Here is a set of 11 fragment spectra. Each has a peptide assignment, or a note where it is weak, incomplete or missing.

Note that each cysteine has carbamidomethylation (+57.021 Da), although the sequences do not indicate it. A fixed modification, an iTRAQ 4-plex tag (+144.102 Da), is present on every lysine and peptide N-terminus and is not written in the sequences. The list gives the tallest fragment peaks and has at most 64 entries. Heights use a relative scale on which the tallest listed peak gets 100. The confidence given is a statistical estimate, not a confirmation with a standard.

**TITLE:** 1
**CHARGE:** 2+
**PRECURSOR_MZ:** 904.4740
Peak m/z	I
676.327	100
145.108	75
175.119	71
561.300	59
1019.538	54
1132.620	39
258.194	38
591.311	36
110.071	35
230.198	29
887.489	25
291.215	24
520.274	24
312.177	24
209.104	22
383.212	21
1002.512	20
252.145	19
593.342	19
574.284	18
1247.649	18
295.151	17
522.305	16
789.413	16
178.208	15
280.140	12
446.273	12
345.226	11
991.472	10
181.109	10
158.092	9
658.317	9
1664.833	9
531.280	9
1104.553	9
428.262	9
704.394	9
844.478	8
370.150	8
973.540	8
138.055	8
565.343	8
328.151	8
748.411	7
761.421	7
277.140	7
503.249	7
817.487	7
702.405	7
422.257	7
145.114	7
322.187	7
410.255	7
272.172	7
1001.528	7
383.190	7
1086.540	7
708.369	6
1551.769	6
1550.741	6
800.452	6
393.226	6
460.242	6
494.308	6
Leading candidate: LSTDDLN(+0.98)SLIAHAHR
Confidence: 60%
Other candidates: none
Peak annotations:
* 110.071 = imm. H
* 145.108 = whole tag
* 158.092 = y1-NH3
* 175.119 = y1
* 181.109 = int. AH-CO
* 209.104 = int. AH
* 230.198 = a1
* 258.194 = b1
* 280.140 = int. AHA
* 295.151 = y2-NH3
* 312.177 = y2
* 322.187 = int. IAH
* 345.226 = b2
* 383.212 = y3
* 393.226 = int. IAHA
* 428.262 = b3-H2O
* 446.273 = b3
* 503.249 = y4-NH3
* 520.274 = y4
* 561.300 = b4
* 574.284 = y5-NH3
* 591.311 = y5
* 658.317 = b5-H2O
* 676.327 = b5
* 704.394 = y6
* 761.421 = a6
* 789.413 = b6
* 800.452 = y7-NH3
* 817.487 = y7
* 887.489 = y8-NH3
* 991.472 = b8
* 1001.528 = y9-H2O
* 1002.512 = y9-NH3
* 1019.538 = y9
* 1086.540 = b9-H2O
* 1104.553 = b9
* 1132.620 = y10
* 1247.649 = y11
* 1550.741 = y14

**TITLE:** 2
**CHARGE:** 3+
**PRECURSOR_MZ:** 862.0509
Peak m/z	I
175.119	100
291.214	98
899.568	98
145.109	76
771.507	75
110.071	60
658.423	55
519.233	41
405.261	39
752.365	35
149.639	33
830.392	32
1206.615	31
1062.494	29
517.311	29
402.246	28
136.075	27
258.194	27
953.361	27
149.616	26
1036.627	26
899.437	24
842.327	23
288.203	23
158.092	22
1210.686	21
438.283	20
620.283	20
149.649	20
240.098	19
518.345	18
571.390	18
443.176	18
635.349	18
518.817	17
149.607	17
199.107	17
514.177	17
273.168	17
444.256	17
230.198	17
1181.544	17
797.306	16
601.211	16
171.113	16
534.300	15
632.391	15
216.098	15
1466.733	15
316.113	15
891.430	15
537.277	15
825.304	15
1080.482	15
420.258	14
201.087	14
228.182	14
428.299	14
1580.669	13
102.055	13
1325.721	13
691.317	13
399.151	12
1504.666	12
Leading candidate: QMN(+0.98)TASSSQPTEDYFSQFNTR
Confidence: 98%
Other candidates: none
Mass error: +0.1 ppm | Backbone bonds with an ion: 10 of 20 | Protein match: RIB43A-like with coiled-coils protein 2 (Ribc2, Q9D4Q1)
Peak annotations:
* 102.055 = imm. E
* 136.075 = imm. Y
* 145.109 = whole tag
* 158.092 = y1-NH3
* 175.119 = y1
* 273.168 = b1
* 443.176 = int. PTED
* 519.233 = b3
* 537.277 = y4
* 620.283 = b4
* 691.317 = b5
* 752.365 = y6
* 899.437 = y7
* 1062.494 = y8
* 1080.482 = b9
* 1504.666 = y12

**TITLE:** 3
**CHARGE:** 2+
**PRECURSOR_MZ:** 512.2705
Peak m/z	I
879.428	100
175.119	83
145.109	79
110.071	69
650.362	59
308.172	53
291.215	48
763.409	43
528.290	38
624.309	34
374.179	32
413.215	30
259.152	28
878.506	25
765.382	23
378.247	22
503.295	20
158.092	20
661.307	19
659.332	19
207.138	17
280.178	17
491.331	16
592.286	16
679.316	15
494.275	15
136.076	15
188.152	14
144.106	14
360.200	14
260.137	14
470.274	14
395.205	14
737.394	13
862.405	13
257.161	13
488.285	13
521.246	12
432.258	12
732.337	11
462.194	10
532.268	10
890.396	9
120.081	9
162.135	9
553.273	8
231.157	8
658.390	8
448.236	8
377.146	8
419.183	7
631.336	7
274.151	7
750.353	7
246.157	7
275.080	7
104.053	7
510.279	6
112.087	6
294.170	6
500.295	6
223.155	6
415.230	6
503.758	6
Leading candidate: NDFASAVR
Confidence: 99%
Other candidates: none
Mass error: -0.2 ppm | Backbone bonds with an ion: 7 of 7 | Protein match: Cytochrome c oxidase subunit 5A, mitochondrial (Cox5a, P12787)
Peak annotations:
* 112.087 = imm. R-NH3
* 120.081 = imm. F
* 145.109 = whole tag
* 158.092 = y1-NH3
* 175.119 = y1
* 231.157 = a1
* 257.161 = y2-NH3
* 259.152 = b1
* 374.179 = b2
* 415.230 = y4-NH3
* 432.258 = y4
* 503.295 = y5
* 503.758 = parent-NH3(2+)
* 521.246 = b3
* 592.286 = b4
* 650.362 = y6
* 661.307 = b5-H2O
* 679.316 = b5
* 732.337 = b6-H2O
* 750.353 = b6
* 765.382 = y7

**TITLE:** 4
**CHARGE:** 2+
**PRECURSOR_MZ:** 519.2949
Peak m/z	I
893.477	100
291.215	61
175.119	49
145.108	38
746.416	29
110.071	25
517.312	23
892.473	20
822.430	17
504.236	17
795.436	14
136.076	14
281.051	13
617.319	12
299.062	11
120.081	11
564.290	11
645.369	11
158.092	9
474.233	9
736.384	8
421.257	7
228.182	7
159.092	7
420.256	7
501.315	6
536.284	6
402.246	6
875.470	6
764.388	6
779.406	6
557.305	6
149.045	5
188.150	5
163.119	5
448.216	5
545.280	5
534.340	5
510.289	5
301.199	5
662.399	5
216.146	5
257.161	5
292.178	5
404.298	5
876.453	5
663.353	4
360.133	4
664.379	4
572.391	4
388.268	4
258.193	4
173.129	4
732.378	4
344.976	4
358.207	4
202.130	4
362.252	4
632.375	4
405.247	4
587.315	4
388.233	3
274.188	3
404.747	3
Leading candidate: FTGNVSIR
Confidence: 75%
Other candidates: FTNGSIVR (20%)
Peak annotations (first sequence):
* 120.081 = imm. F
* 145.108 = whole tag
* 158.092 = y1-NH3
* 175.119 = y1
* 292.178 = b1
* 358.207 = y3-NH3
* 510.289 = parent-H2O(2+)
* 564.290 = b4
* 645.369 = y6
* 663.353 = b5
* 732.378 = b6-H2O
* 746.416 = y7

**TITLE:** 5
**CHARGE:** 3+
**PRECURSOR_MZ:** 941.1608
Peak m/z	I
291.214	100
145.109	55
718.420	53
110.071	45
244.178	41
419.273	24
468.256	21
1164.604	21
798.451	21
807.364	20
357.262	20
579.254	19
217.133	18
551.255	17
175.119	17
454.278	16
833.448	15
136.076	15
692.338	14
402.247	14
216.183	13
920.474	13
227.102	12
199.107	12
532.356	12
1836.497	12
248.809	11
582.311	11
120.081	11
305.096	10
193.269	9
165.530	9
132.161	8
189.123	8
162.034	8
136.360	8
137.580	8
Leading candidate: VIPSQEHLDGPLPEPFSN(+0.98)GEIQK at M+1
Confidence: 90%
Other candidates: none
Backbone bonds with an ion: 12 of 22 | Protein match: Na(+)/H(+) exchange regulatory cofactor NHE-RF1 (Nherf1, P70441)
Peak annotations:
* 110.071 = imm. H
* 120.081 = imm. F
* 145.109 = whole tag
* 199.107 = int. PE-CO
* 216.183 = a1
* 227.102 = int. PE
* 244.178 = b1
* 291.214 = y1
* 357.262 = b2
* 402.247 = y2-NH3
* 419.273 = y2
* 468.256 = b7(2+)
* 532.356 = y3
* 579.254 = int. PSQEH
* 582.311 = b9(2+)
* 692.338 = int. PSQEHL
* 718.420 = y5
* 798.451 = b6
* 833.448 = y6
* 920.474 = y7
* 1164.604 = y9

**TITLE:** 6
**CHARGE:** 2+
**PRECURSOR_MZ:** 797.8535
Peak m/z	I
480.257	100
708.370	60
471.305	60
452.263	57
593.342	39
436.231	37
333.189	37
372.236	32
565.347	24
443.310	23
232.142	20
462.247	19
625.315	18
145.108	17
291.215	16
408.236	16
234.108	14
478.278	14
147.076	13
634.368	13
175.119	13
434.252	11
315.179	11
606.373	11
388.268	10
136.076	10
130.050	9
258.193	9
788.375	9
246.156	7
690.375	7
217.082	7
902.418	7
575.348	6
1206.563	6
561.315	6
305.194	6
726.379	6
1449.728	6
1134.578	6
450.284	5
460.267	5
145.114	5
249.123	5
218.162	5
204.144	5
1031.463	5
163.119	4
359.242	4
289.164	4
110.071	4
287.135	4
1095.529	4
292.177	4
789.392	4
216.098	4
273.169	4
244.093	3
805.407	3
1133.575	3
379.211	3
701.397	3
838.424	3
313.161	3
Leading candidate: FSVM(+15.99)YNEQMASQ
Confidence: 90%
Other candidates: none
Mass error: -0.0 ppm | Backbone bonds with an ion: 9 of 11 | Protein match: UbiE1 (Tmt1a, Q1XG79)
Peak annotations:
* 130.050 = y1-NH3
* 136.076 = imm. Y
* 145.108 = whole tag
* 147.076 = y1
* 216.098 = y2-H2O
* 217.082 = y2-NH3
* 234.108 = y2
* 287.135 = y3-H2O
* 292.177 = b1
* 379.211 = b2
* 450.284 = a3
* 460.267 = b3-H2O
* 478.278 = b3
* 561.315 = b4-CH4SO
* 625.315 = b4
* 788.375 = b5
* 838.424 = b6-CH4SO
* 902.418 = b6
* 1031.463 = b7

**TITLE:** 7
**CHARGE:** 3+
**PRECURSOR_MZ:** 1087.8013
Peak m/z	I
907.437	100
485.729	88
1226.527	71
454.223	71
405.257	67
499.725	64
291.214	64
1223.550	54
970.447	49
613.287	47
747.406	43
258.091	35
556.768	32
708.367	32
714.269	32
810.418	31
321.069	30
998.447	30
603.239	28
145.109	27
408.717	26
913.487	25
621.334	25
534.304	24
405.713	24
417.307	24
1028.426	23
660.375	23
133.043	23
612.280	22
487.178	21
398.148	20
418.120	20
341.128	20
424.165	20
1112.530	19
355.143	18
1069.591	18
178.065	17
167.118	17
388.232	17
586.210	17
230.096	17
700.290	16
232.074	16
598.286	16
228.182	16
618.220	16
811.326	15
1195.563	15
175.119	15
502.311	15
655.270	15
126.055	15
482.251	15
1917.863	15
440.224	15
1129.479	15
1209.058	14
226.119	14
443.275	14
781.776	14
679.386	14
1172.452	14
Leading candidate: KCTCCPQPPPCCAQPTCCSSENK at M+2
Confidence: 95%
Other candidates: none
Backbone bonds with an ion: 11 of 22 | Protein match: Sperm mitochondrial-associated cysteine-rich protein (Smcp, P15265)
Peak annotations:
* 133.043 = imm. C(cam)
* 145.109 = whole tag
* 291.214 = y1
* 355.143 = int. PPC
* 388.232 = y2-NH3
* 405.257 = y2
* 417.307 = b1
* 418.120 = int. CCP
* 499.725 = b5(2+)
* 534.304 = y3
* 586.210 = int. PPCCA
* 612.280 = b7(2+)
* 621.334 = y4
* 660.375 = b3-H2O
* 708.367 = y5
* 714.269 = int. PPCCAQ
* 970.447 = a5
* 998.447 = b5
* 1028.426 = y7
* 1129.479 = y8
* 1195.563 = a7
* 1223.550 = b7
* 1226.527 = y9

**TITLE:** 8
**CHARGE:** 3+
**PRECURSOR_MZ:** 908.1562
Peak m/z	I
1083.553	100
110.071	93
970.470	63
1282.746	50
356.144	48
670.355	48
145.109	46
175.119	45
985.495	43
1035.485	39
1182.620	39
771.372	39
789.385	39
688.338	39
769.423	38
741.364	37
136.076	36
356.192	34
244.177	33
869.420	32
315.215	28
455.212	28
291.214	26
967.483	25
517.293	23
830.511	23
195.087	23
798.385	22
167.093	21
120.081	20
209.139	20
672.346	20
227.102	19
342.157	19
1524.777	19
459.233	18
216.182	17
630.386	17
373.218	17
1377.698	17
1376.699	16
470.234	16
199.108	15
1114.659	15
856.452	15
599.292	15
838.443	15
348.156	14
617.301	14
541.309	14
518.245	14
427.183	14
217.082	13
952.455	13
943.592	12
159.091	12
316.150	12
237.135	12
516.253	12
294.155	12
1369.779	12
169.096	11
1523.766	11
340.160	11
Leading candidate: DAQGTATYTVLSSPAGNLSLTLLQR at M+1
Confidence: 99%
Other candidates: none
Backbone bonds with an ion: 12 of 24 | Protein match: 4-hydroxyphenylpyruvate dioxygenase-like protein (Hpdl, Q8K248)
Peak annotations:
* 136.076 = imm. Y
* 145.109 = whole tag
* 175.119 = y1
* 340.160 = int. PAGN
* 356.192 = int. AGNL
* 459.233 = b3
* 516.253 = b4
* 599.292 = b5-H2O
* 617.301 = b5
* 688.338 = b6
* 771.372 = b7-H2O
* 789.385 = b7
* 830.511 = y7
* 943.592 = y8
* 952.455 = b8
* 1035.485 = b9-H2O
* 1114.659 = y10
* 1282.746 = y12
* 1369.779 = y13

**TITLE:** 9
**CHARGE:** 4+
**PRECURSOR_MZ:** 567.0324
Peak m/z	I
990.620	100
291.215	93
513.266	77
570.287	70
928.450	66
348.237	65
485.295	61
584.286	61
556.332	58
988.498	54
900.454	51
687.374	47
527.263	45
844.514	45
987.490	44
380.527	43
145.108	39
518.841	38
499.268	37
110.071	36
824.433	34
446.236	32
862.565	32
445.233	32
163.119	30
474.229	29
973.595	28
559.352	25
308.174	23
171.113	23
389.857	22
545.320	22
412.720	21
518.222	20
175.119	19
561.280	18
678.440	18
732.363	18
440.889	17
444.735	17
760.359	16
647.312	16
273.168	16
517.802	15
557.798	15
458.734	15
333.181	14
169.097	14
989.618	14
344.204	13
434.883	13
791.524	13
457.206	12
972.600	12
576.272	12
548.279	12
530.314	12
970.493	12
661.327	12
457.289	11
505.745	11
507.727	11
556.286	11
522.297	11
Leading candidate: no reliable match

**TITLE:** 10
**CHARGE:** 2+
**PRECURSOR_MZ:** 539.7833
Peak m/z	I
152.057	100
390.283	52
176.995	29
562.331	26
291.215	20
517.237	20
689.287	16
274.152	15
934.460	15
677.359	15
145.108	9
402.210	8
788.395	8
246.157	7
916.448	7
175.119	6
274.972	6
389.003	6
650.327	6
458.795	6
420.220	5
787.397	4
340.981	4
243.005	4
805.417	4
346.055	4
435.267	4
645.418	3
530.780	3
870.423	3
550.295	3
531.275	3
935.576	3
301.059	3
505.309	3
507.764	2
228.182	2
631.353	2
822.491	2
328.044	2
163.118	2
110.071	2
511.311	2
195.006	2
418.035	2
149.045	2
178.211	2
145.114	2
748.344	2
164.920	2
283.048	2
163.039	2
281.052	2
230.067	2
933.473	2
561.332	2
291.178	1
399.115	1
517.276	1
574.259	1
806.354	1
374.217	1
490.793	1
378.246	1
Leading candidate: EQN(+0.98)GDVK
Confidence: 99%
Other candidates: none
Mass error: -2.4 ppm | Backbone bonds with an ion: 6 of 6 | Protein match: 26S proteasome non-ATPase regulatory subunit 12 (Psmd12, Q9D8W5)
Peak annotations:
* 145.108 = whole tag
* 246.157 = a1
* 274.152 = b1
* 291.215 = y1
* 374.217 = a2
* 390.283 = y2
* 402.210 = b2
* 505.309 = y3
* 517.237 = b3
* 530.780 = parent-H2O(2+)
* 531.275 = parent-NH3(2+)
* 562.331 = y4
* 574.259 = b4
* 677.359 = y5
* 689.287 = b5
* 788.395 = y6-NH3
* 805.417 = y6

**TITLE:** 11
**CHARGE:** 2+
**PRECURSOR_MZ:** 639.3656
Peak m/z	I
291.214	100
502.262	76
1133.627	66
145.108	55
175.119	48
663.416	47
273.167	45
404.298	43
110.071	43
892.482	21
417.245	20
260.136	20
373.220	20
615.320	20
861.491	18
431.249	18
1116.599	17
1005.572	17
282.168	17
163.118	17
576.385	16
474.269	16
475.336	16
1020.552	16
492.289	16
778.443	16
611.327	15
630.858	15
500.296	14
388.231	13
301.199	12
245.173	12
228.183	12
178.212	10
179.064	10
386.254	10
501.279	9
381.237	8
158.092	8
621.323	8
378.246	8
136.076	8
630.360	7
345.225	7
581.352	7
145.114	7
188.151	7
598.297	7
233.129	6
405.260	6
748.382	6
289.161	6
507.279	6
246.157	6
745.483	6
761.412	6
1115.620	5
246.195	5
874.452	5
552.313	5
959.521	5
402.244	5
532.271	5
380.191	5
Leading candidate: QLNN(+0.98)STALK
Confidence: 98%
Other candidates: none
Mass error: -5.0 ppm | Backbone bonds with an ion: 8 of 8 | Protein match: Tektin-1 (Tekt1, Q9DAJ2)
Peak annotations:
* 145.108 = whole tag
* 245.173 = a1
* 273.167 = b1
* 291.214 = y1
* 386.254 = b2
* 404.298 = y2
* 475.336 = y3
* 500.296 = b3
* 576.385 = y4
* 598.297 = b4-NH3
* 615.320 = b4
* 630.360 = parent-H2O(2+)
* 630.858 = parent-NH3(2+)
* 663.416 = y5
* 761.412 = y6-NH3
* 778.443 = y6
* 874.452 = b7
* 892.482 = y7
* 1005.572 = y8

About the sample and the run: Derived from Mus musculus. Sample details: material: sperm; itraq mix: Cmtm4 knockout and wild type. For digestion, trypsin was used. The instrument was Q Exactive.